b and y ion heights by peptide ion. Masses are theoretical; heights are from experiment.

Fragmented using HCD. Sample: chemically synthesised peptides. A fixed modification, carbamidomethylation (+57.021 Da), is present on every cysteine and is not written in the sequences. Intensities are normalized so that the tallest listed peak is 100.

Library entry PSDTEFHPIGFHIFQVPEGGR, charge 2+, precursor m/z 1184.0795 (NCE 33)
175.119 | 9% (y1); 289.162 | 26% (y3); 300.119 | 13% (b3); 401.167 | 6% (b4);
515.257 | 89% (y5); 530.209 | 26% (b5); 614.326 | 20% (y6); 677.278 | 37% (b6);
742.384 | 13% (y7); 777.415 | 27% (y14^2+); 814.337 | 100% (b7); 845.944 | 15% (y15^2+);
889.453 | 44% (y8); 911.389 | 10% (b8); 919.478 | 15% (y16^2+); 1002.537 | 22% (y9);
1024.473 | 13% (b9); 1034.524 | 18% (y18^2+); 1081.495 | 5% (b10); 1139.596 | 27% (y10);
1286.664 | 5% (y11); 1343.686 | 34% (y12); 1365.622 | 6% (b12); 1456.770 | 5% (y13);
1478.706 | 4% (b13); 1553.822 | 87% (y14)

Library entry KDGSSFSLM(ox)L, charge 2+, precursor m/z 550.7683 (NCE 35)
132.102 | 27% (y1); 244.129 | 11% (b2); 279.137 | 65% (y2); 301.151 | 3% (b3);
355.161 | 5% (b7^2+); 388.183 | 4% (b4); 392.221 | 5% (y3); 475.215 | 8% (b5);
479.253 | 1% (y4); 622.283 | 24% (b6); 709.315 | 72% (b7); 822.399 | 100% (b8);
969.435 | 9% (b9)

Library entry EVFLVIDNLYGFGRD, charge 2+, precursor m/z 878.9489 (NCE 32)
229.118 | 62% (b2); 290.146 | 3% (y2); 347.167 | 20% (y3); 376.187 | 77% (b3);
489.271 | 42% (b4); 494.236 | 9% (y4); 551.257 | 37% (y5); 588.339 | 14% (b5);
701.423 | 1% (b6); 714.321 | 33% (y6); 814.428 | 1% (y14^2+); 816.450 | 1% (b7);
827.405 | 10% (y7); 930.493 | 1% (b8); 941.448 | 42% (y8); 1043.577 | 3% (b9);
1056.474 | 57% (y9); 1169.559 | 100% (y10); 1268.627 | 54% (y11); 1381.711 | 17% (y12);
1528.779 | 9% (y13)

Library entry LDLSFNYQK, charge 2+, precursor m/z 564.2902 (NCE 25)
147.113 | 26% (y1); 229.118 | 74% (b2); 275.171 | 7% (y2); 342.202 | 14% (b3);
429.234 | 7% (b4); 438.235 | 6% (y3); 450.235 | 23% (y7^2+); 507.748 | 4% (y8^2+);
552.278 | 17% (y4); 690.346 | 2% (b6); 699.346 | 47% (y5); 786.378 | 100% (y6);
899.462 | 86% (y7); 1014.489 | 51% (y8)

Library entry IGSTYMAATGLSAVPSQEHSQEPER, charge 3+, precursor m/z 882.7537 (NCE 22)
175.119 | 4% (y1); 258.145 | 2% (b3); 359.193 | 15% (b4); 401.214 | 8% (y3);
522.256 | 10% (b5); 530.257 | 2% (y4); 653.296 | 11% (b6); 662.300 | 81% (y11^2+);
711.834 | 18% (y12^2+); 724.333 | 11% (b7); 745.348 | 5% (y6); 747.353 | 25% (y13^2+);
790.869 | 53% (y14^2+); 795.371 | 8% (b8); 847.411 | 23% (y15^2+); 875.921 | 100% (y16^2+);
926.445 | 78% (y17^2+); 953.440 | 7% (b10); 961.964 | 82% (y18^2+); 997.482 | 89% (y19^2+);
1011.449 | 3% (y8); 1063.003 | 65% (y20^2+); 1066.524 | 5% (b11); 1144.534 | 31% (y21^2+);
1153.556 | 3% (b12); 1323.592 | 41% (y11); 1422.661 | 3% (y12); 1493.698 | 2% (y13);
1580.730 | 2% (y14)

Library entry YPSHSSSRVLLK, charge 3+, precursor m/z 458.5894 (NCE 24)
147.113 | 17% (y1); 261.123 | 10% (b2); 445.277 | 8% (y8^2+); 501.244 | 7% (b9^2+);
513.806 | 16% (y9^2+); 557.322 | 71% (y10^2+); 605.849 | 100% (y11^2+); 614.328 | 25% (b11^2+);
889.547 | 2% (y8)

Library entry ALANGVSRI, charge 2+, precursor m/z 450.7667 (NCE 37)
132.102 | 71% (y1); 185.128 | 65% (b2); 256.166 | 7% (b3); 288.203 | 14% (y2);
375.235 | 27% (y3); 385.219 | 93% (b8^2+); 474.303 | 10% (y4); 531.325 | 48% (y5);
645.368 | 61% (y6); 716.405 | 100% (y7)